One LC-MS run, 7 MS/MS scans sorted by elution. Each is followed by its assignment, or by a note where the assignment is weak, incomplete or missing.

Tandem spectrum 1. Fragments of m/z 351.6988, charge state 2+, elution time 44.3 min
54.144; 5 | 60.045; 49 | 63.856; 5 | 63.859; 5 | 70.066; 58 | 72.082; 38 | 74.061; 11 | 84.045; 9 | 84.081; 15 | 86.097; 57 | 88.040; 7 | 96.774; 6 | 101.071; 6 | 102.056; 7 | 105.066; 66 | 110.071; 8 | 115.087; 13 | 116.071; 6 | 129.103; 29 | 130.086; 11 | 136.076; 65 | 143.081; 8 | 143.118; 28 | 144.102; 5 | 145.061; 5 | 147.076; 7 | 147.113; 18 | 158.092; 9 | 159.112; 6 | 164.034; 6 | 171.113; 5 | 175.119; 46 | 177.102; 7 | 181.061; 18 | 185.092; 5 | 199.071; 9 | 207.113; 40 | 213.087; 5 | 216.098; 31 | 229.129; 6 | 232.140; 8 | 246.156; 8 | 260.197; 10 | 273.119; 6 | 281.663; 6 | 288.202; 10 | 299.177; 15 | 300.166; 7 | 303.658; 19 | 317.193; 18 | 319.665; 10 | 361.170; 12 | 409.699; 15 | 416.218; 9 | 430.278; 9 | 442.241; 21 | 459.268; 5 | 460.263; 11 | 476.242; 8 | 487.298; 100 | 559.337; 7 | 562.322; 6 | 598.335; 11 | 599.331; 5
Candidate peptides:
1) SQGLAAR - 80%
Fragment ions:
54.144; 5 (?) | 60.045; 49 (a1) | 63.856; 5 (?) | 63.859; 5 (?) | 70.066; 58 (?) | 72.082; 38 (?) | 74.061; 11 (?) | 84.045; 9 (imm Q-NH3) | 84.081; 15 (?) | 86.097; 57 (imm L/I) | 88.040; 7 (?) | 96.774; 6 (?) | 101.071; 6 (imm Q) | 102.056; 7 (?) | 105.066; 66 (?) | 110.071; 8 (?) | 115.087; 13 (?) | 116.071; 6 (?) | 129.103; 29 (?) | 130.086; 11 (?) | 136.076; 65 (?) | 143.081; 8 (?) | 143.118; 28 (?) | 144.102; 5 (?) | 145.061; 5 (?) | 147.076; 7 (?) | 147.113; 18 (?) | 158.092; 9 (y1-NH3) | 159.112; 6 (?) | 164.034; 6 (?) | 171.113; 5 (?) | 175.119; 46 (y1) | 177.102; 7 (?) | 181.061; 18 (?) | 185.092; 5 (?) | 199.071; 9 (b2-NH3) | 207.113; 40 (?) | 213.087; 5 (?) | 216.098; 31 (b2) | 229.129; 6 (y2-NH3) | 232.140; 8 (?) | 246.156; 8 (y2) | 260.197; 10 (?) | 273.119; 6 (b3) | 281.663; 6 (?) | 288.202; 10 (?) | 299.177; 15 (?) | 300.166; 7 (y3-NH3) | 303.658; 19 (?) | 317.193; 18 (y3) | 319.665; 10 (?) | 361.170; 12 (?) | 409.699; 15 (?) | 416.218; 9 (?) | 430.278; 9 (y4) | 442.241; 21 (?) | 459.268; 5 (?) | 460.263; 11 (?) | 476.242; 8 (?) | 487.298; 100 (y5) | 559.337; 7 (?) | 562.322; 6 (?) | 598.335; 11 (y6-NH3) | 599.331; 5 (?)

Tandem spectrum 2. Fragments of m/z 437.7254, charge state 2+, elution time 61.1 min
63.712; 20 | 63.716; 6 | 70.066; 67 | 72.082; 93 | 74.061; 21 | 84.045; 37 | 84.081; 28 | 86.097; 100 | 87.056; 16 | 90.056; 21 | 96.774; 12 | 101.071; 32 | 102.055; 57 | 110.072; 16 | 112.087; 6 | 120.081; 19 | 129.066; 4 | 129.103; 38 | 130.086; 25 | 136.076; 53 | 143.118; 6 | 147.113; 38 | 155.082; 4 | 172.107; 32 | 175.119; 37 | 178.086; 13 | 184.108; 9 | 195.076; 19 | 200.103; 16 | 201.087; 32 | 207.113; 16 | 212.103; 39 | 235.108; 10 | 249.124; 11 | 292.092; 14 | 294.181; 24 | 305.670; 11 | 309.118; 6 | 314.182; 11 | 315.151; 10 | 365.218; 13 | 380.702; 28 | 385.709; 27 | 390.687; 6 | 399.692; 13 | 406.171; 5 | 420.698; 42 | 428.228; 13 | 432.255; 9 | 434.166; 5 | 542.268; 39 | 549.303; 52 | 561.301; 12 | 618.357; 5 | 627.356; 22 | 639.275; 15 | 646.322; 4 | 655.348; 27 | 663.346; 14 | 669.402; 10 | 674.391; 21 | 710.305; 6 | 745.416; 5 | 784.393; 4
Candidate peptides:
1) NPNPSAFK - 95%
Calculated monoisotopic mass: 873.4345 Da
Share of listed intensity explained: 31%
Cleavages seen: 6 of 7
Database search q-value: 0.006
Fragment ions:
63.712; 20 (?) | 63.716; 6 (?) | 70.066; 67 (imm P) | 72.082; 93 (?) | 74.061; 21 (?) | 84.045; 37 (?) | 84.081; 28 (imm K-NH3) | 86.097; 100 (?) | 87.056; 16 (a1) | 90.056; 21 (?) | 96.774; 12 (?) | 101.071; 32 (?) | 102.055; 57 (?) | 110.072; 16 (?) | 112.087; 6 (?) | 120.081; 19 (imm F) | 129.066; 4 (?) | 129.103; 38 (y1-H2O) | 130.086; 25 (y1-NH3) | 136.076; 53 (?) | 143.118; 6 (?) | 147.113; 38 (y1) | 155.082; 4 (?) | 172.107; 32 (?) | 175.119; 37 (?) | 178.086; 13 (?) | 184.108; 9 (a2) | 195.076; 19 (b2-NH3) | 200.103; 16 (?) | 201.087; 32 (?) | 207.113; 16 (?) | 212.103; 39 (b2) | 235.108; 10 (?) | 249.124; 11 (?) | 292.092; 14 (?) | 294.181; 24 (y2) | 305.670; 11 (?) | 309.118; 6 (b3-NH3) | 314.182; 11 (?) | 315.151; 10 (?) | 365.218; 13 (y3) | 380.702; 28 (y7^2+) | 385.709; 27 (?) | 390.687; 6 (?) | 399.692; 13 (?) | 406.171; 5 (b4-NH3) | 420.698; 42 (?) | 428.228; 13 (?) | 432.255; 9 (?) | 434.166; 5 (?) | 542.268; 39 (?) | 549.303; 52 (y5) | 561.301; 12 (?) | 618.357; 5 (?) | 627.356; 22 (?) | 639.275; 15 (?) | 646.322; 4 (y6-NH3) | 655.348; 27 (?) | 663.346; 14 (y6) | 669.402; 10 (?) | 674.391; 21 (?) | 710.305; 6 (?) | 745.416; 5 (?) | 784.393; 4 (?)

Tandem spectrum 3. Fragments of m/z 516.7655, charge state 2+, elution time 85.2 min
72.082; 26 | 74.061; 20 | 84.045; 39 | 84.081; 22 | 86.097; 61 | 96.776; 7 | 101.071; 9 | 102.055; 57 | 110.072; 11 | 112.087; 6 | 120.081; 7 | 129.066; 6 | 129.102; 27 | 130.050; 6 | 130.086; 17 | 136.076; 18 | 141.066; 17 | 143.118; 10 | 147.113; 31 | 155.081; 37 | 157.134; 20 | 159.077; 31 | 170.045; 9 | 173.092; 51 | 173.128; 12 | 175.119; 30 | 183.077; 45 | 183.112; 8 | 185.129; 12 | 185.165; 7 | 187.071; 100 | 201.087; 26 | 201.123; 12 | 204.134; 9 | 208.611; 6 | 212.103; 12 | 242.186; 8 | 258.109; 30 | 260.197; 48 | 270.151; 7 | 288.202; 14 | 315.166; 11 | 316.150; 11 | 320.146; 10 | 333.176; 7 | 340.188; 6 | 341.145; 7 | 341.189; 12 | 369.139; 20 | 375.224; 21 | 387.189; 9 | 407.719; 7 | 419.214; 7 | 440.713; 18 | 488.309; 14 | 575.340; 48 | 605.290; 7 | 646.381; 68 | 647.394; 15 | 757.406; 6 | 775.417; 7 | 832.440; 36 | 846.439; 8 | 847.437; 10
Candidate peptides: unassigned

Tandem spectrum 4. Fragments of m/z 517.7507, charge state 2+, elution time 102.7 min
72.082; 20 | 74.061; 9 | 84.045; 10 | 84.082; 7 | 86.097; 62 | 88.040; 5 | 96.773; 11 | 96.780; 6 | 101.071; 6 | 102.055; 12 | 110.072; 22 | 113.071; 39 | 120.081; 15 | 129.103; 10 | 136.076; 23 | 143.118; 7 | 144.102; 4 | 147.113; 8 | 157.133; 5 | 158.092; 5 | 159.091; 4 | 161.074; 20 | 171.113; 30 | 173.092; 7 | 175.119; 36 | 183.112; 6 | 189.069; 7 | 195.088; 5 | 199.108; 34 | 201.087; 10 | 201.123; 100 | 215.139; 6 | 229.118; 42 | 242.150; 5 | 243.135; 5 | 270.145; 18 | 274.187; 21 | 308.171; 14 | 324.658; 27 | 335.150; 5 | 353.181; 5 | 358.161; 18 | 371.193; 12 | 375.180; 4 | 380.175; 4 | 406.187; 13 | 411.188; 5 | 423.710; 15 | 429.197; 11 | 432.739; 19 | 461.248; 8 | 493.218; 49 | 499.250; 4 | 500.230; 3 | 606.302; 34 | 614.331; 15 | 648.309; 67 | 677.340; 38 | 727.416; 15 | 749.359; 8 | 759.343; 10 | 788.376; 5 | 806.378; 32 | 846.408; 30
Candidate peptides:
1) VEEAIASC(+57.02)R - 90%
Calculated monoisotopic mass: 1033.4862 Da
Share of listed intensity explained: 45%
Cleavages seen: 6 of 8
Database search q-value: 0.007
Fragment ions:
72.082; 20 (imm V) | 74.061; 9 (?) | 84.045; 10 (imm E-H2O) | 84.082; 7 (?) | 86.097; 62 (imm L/I) | 88.040; 5 (?) | 96.773; 11 (?) | 96.780; 6 (?) | 101.071; 6 (?) | 102.055; 12 (imm E) | 110.072; 22 (?) | 113.071; 39 (?) | 120.081; 15 (?) | 129.103; 10 (?) | 136.076; 23 (?) | 143.118; 7 (?) | 144.102; 4 (?) | 147.113; 8 (?) | 157.133; 5 (?) | 158.092; 5 (y1-NH3) | 159.091; 4 (?) | 161.074; 20 (?) | 171.113; 30 (?) | 173.092; 7 (internal EA-CO) | 175.119; 36 (y1) | 183.112; 6 (?) | 189.069; 7 (?) | 195.088; 5 (?) | 199.108; 34 (?) | 201.087; 10 (internal EA) | 201.123; 100 (a2) | 215.139; 6 (?) | 229.118; 42 (b2) | 242.150; 5 (?) | 243.135; 5 (?) | 270.145; 18 (?) | 274.187; 21 (?) | 308.171; 14 (?) | 324.658; 27 (?) | 335.150; 5 (y2) | 353.181; 5 (?) | 358.161; 18 (b3) | 371.193; 12 (?) | 375.180; 4 (?) | 380.175; 4 (?) | 406.187; 13 (?) | 411.188; 5 (b4-H2O) | 423.710; 15 (?) | 429.197; 11 (b4) | 432.739; 19 (?) | 461.248; 8 (?) | 493.218; 49 (y4) | 499.250; 4 (?) | 500.230; 3 (?) | 606.302; 34 (y5) | 614.331; 15 (?) | 648.309; 67 (?) | 677.340; 38 (y6) | 727.416; 15 (?) | 749.359; 8 (?) | 759.343; 10 (?) | 788.376; 5 (y7-H2O) | 806.378; 32 (y7) | 846.408; 30 (?)

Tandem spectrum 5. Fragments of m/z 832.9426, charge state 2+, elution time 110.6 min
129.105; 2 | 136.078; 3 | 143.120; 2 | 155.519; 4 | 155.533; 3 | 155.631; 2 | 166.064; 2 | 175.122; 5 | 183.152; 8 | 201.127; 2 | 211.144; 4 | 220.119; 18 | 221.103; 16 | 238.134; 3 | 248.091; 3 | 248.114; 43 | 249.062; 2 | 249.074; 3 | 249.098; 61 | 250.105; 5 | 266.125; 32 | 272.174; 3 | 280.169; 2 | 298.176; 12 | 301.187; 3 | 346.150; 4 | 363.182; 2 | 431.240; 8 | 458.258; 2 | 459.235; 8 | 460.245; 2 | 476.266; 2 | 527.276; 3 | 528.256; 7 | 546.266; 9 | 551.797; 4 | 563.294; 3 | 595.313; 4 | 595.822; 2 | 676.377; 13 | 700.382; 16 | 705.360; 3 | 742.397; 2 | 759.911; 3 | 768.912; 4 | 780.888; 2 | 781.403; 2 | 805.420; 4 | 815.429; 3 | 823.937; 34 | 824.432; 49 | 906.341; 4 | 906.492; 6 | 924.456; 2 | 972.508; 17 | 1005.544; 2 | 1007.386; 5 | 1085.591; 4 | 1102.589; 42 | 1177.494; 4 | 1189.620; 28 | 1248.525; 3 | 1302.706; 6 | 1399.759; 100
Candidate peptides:
1) QHPISPVTEPLQYR - 99%
Calculated monoisotopic mass: 1663.8682 Da
Share of listed intensity explained: 74%
Cleavages seen: 8 of 13
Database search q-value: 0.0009
Fragment ions:
129.105; 2 (?) | 136.078; 3 (imm Y) | 143.120; 2 (?) | 155.519; 4 (?) | 155.533; 3 (?) | 155.631; 2 (?) | 166.064; 2 (?) | 175.122; 5 (?) | 183.152; 8 (?) | 201.127; 2 (?) | 211.144; 4 (internal PI) | 220.119; 18 (?) | 221.103; 16 (?) | 238.134; 3 (?) | 248.091; 3 (?) | 248.114; 43 (b2-H2O) | 249.062; 2 (?) | 249.074; 3 (?) | 249.098; 61 (b2-NH3) | 250.105; 5 (?) | 266.125; 32 (b2) | 272.174; 3 (?) | 280.169; 2 (?) | 298.176; 12 (internal PIS) | 301.187; 3 (?) | 346.150; 4 (b3-NH3) | 363.182; 2 (?) | 431.240; 8 (?) | 458.258; 2 (?) | 459.235; 8 (b4-NH3) | 460.245; 2 (?) | 476.266; 2 (b4) | 527.276; 3 (?) | 528.256; 7 (?) | 546.266; 9 (b5-NH3) | 551.797; 4 (y9^2+) | 563.294; 3 (b5) | 595.313; 4 (y10^2+) | 595.822; 2 (?) | 676.377; 13 (y5) | 700.382; 16 (y12^2+) | 705.360; 3 (?) | 742.397; 2 (?) | 759.911; 3 (y13-H2O^2+) | 768.912; 4 (y13^2+) | 780.888; 2 (?) | 781.403; 2 (?) | 805.420; 4 (y6) | 815.429; 3 (?) | 823.937; 34 (precursor-H2O^2+) | 824.432; 49 (precursor-NH3^2+) | 906.341; 4 (?) | 906.492; 6 (?) | 924.456; 2 (?) | 972.508; 17 (?) | 1005.544; 2 (y8) | 1007.386; 5 (?) | 1085.591; 4 (?) | 1102.589; 42 (y9) | 1177.494; 4 (?) | 1189.620; 28 (y10) | 1248.525; 3 (?) | 1302.706; 6 (y11) | 1399.759; 100 (y12)

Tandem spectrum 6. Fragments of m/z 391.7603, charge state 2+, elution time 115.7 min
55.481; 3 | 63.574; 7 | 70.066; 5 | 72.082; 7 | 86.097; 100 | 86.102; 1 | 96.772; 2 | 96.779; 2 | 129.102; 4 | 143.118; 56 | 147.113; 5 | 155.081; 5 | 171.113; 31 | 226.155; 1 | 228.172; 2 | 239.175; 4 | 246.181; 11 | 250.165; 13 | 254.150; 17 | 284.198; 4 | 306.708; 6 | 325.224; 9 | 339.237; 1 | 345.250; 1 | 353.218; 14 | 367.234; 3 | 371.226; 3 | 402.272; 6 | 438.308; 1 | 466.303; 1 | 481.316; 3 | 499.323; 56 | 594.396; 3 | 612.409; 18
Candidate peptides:
1) GLLPGVVK - 95%
Calculated monoisotopic mass: 781.5062 Da
Share of listed intensity explained: 90%
Cleavages seen: 6 of 7
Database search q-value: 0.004
Fragment ions:
55.481; 3 (?) | 63.574; 7 (?) | 70.066; 5 (imm P) | 72.082; 7 (imm V) | 86.097; 100 (imm L/I) | 86.102; 1 (?) | 96.772; 2 (?) | 96.779; 2 (?) | 129.102; 4 (y1-H2O) | 143.118; 56 (a2) | 147.113; 5 (y1) | 155.081; 5 (internal PG) | 171.113; 31 (b2) | 226.155; 1 (?) | 228.172; 2 (y2-H2O) | 239.175; 4 (?) | 246.181; 11 (y2) | 250.165; 13 (y5^2+) | 254.150; 17 (internal PGV) | 284.198; 4 (b3) | 306.708; 6 (y6^2+) | 325.224; 9 (?) | 339.237; 1 (?) | 345.250; 1 (y3) | 353.218; 14 (internal PGVV) | 367.234; 3 (internal LPGV) | 371.226; 3 (?) | 402.272; 6 (y4) | 438.308; 1 (?) | 466.303; 1 (?) | 481.316; 3 (?) | 499.323; 56 (y5) | 594.396; 3 (?) | 612.409; 18 (y6)

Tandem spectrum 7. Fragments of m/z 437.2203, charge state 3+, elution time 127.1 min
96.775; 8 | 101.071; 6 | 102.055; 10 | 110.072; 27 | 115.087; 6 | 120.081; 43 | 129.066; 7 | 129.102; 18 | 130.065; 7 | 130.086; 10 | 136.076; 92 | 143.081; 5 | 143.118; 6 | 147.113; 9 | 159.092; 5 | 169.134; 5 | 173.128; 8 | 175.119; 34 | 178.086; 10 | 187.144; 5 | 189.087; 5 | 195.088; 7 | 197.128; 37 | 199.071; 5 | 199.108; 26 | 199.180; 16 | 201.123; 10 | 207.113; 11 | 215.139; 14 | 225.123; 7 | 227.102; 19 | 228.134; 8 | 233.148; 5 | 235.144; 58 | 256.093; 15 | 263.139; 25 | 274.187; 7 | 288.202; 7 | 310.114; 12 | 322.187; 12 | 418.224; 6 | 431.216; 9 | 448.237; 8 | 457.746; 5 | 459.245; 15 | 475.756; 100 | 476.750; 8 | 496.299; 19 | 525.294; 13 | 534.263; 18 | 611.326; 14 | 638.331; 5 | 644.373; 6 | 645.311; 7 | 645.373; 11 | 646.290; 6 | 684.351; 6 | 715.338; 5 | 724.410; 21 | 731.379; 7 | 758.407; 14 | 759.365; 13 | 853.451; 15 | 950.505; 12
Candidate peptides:
1) ELDGHLWHFR - 98%
Calculated monoisotopic mass: 1308.6364 Da
Share of listed intensity explained: 24%
Cleavages seen: 7 of 9
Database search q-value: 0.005
Fragment ions:
96.775; 8 (?) | 101.071; 6 (?) | 102.055; 10 (a1) | 110.072; 27 (imm H) | 115.087; 6 (?) | 120.081; 43 (imm F) | 129.066; 7 (?) | 129.102; 18 (?) | 130.065; 7 (?) | 130.086; 10 (?) | 136.076; 92 (?) | 143.081; 5 (?) | 143.118; 6 (?) | 147.113; 9 (?) | 159.092; 5 (imm W) | 169.134; 5 (?) | 173.128; 8 (?) | 175.119; 34 (y1) | 178.086; 10 (?) | 187.144; 5 (?) | 189.087; 5 (?) | 195.088; 7 (?) | 197.128; 37 (?) | 199.071; 5 (?) | 199.108; 26 (?) | 199.180; 16 (?) | 201.123; 10 (?) | 207.113; 11 (?) | 215.139; 14 (a2) | 225.123; 7 (b2-H2O) | 227.102; 19 (?) | 228.134; 8 (?) | 233.148; 5 (?) | 235.144; 58 (?) | 256.093; 15 (?) | 263.139; 25 (?) | 274.187; 7 (?) | 288.202; 7 (?) | 310.114; 12 (internal DGH) | 322.187; 12 (y2) | 418.224; 6 (?) | 431.216; 9 (precursor-H2O^3+) | 448.237; 8 (y6^2+) | 457.746; 5 (?) | 459.245; 15 (y3) | 475.756; 100 (?) | 476.750; 8 (y7^2+) | 496.299; 19 (?) | 525.294; 13 (?) | 534.263; 18 (y8^2+) | 611.326; 14 (?) | 638.331; 5 (?) | 644.373; 6 (?) | 645.311; 7 (?) | 645.373; 11 (?) | 646.290; 6 (?) | 684.351; 6 (?) | 715.338; 5 (?) | 724.410; 21 (?) | 731.379; 7 (?) | 758.407; 14 (y5) | 759.365; 13 (?) | 853.451; 15 (?) | 950.505; 12 (?)

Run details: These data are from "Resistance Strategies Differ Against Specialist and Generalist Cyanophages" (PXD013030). Conditions of this sample: organism: Synechococcus; treatment: cyanophage infection. The digest was prepared with trypsin. The instrument was Q Exactive, and the fragmentation method was HCD.